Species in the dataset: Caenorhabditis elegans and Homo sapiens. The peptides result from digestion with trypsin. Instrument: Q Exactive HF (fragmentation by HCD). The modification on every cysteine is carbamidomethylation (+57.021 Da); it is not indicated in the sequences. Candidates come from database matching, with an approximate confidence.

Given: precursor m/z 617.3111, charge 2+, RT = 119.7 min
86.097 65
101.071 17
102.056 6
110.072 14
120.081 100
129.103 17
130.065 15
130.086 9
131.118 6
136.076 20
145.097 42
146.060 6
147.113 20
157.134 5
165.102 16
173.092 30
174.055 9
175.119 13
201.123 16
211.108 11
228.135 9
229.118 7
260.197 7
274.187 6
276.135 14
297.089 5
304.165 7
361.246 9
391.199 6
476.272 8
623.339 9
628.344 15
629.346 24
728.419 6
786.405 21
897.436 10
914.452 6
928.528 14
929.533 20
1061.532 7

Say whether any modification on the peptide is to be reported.
Nope.

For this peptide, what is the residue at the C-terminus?
Lysine [K].

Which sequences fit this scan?
TAFQYFDTLK (high, 99%)

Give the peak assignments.
120.081 → immonium F
86.097 → immonium L/I
145.097 → a_2+
173.092 → b_2+
786.405 → y_6+
136.076 → immonium Y
147.113 → y_1+
129.103 → y_1-H2O+
101.071 → immonium Q
276.135 → int(FQ)
897.436 → y_7-NH3+
130.086 → y_1-NH3+
623.339 → y_5+
361.246 → y_3+
476.272 → y_4+
1061.532 → y_8+
260.197 → y_2+

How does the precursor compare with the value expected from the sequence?
Taking 617.3111 as the calculated m/z, the error equals -0.1 ppm.

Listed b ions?
b2.

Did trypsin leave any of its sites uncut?
Zero.

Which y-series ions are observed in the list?
y1, y2, y3, y4, y5, y6 and y8.